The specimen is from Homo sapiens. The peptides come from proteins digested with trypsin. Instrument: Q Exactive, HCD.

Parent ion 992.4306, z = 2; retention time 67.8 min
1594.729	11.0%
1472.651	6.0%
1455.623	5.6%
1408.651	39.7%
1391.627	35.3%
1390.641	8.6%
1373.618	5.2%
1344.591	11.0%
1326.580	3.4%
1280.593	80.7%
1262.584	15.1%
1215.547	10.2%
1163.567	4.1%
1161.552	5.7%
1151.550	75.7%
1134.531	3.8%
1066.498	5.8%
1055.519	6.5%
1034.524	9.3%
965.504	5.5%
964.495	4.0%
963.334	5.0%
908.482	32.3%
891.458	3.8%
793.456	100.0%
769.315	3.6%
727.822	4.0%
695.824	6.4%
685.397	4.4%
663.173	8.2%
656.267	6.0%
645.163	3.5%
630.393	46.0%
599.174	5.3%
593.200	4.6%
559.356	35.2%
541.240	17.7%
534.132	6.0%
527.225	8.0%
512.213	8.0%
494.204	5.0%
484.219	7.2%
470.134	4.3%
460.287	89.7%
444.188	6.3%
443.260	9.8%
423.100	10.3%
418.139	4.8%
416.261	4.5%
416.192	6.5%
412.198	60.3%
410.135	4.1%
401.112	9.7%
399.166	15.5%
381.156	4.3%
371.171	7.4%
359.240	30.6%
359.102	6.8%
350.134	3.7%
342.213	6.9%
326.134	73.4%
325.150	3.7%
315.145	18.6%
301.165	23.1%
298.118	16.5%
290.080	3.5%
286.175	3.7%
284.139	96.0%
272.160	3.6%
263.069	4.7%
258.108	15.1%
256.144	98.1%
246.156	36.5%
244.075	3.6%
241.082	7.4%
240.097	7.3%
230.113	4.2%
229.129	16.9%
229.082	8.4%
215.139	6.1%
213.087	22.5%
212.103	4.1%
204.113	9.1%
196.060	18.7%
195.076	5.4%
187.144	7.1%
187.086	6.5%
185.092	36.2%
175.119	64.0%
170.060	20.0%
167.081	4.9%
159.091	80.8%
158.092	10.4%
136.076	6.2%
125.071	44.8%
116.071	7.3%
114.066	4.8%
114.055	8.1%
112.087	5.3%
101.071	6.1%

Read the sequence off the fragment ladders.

A neutral mass of 1982.847 Da follows from the precursor at m/z 992.4306 with charge 2+.

The y-ion series, read from the C-terminus, with a start of 19.018 (water plus a proton):
y1 175.119: +156.101 = R
y2 246.156: +71.037 = A
y3 359.240: +113.084 = L/I
y4 460.287: +101.047 = T
y5 559.356: +99.069 = V
y6 630.393: +71.037 = A
y7 793.456: +163.063 = Y
y8 908.482: +115.026 = D
y9 1055.519: +147.037 = M(+15.99)
y10 1215.547: +160.028 = C(+57.02)
y11 1344.591: +129.044 = E
y12 1472.651: +128.060 = Q
Beyond the last y ion, up to the whole peptide (MH+): 511.20 = a stretch of undetermined residues

For the b series, read from the N-terminus and start from a proton (1.007):
b1 114.055: +113.048 = A with the terminal +42.01
b2 229.082: +115.027 = D
b3 326.134: +97.052 = P
b4 512.213: +186.079 = W
b6 769.315: +257.102 = perhaps A + W, or C(+57.02) + P, or E + Q (order unknown)

The peptide comes out as [Acetyl]-ADPWQEC[Carbamidomethyl]M[Oxidation]DYAVTLAR, calculated mass 1982.850 Da. Telling L from I takes more than these masses.

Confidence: 0.99
Ions assigned: y7 (793.456), internal PW-CO (256.144), internal PW (284.139), y4 (460.287), immonium W (159.091), y11-CH4SO (1280.593), y10-CH4SO (1151.550), b3 (326.134), y1 (175.119), internal PWQ (412.198), y6 (630.393), y12-CH4SO (1408.651), y2 (246.156), internal DP-CO (185.092), y5 (559.356), y8 (908.482), y3 (359.240), internal DP (213.087), internal WQ (315.145), internal PWQE (541.240), y2-NH3 (229.129), internal DPW (399.166), internal QE (258.108), y13-CH4SO (1594.729), y11 (1344.591), y1-NH3 (158.092), internal C[Carbamidomethyl]M[Oxidation]D (423.100), y10 (1215.547), y4-NH3 (443.260), b2 (229.082), b1 (114.055), internal DPWQ (527.225), b4 (512.213), internal QE-H2O (240.097), a4 (484.219), internal TL-CO (187.144), y3-NH3 (342.213), y9 (1055.519), internal WQE (444.188), immonium Y (136.076), internal TL (215.139), immonium Q (101.071), y12 (1472.651), y12-NH3 (1455.623), immonium R-NH3 (112.087), b4-H2O (494.204), internal QEC[Carbamidomethyl] (418.139), internal M[Oxidation]D (263.069), internal QE-CO (230.113), y12-H2O 2+ (727.822), y8-NH3 (891.458), internal TLA (286.175), internal DYA (350.134), internal AVT (272.160), b6 (769.315), internal EC[Carbamidomethyl] (290.080), y11-H2O (1326.580)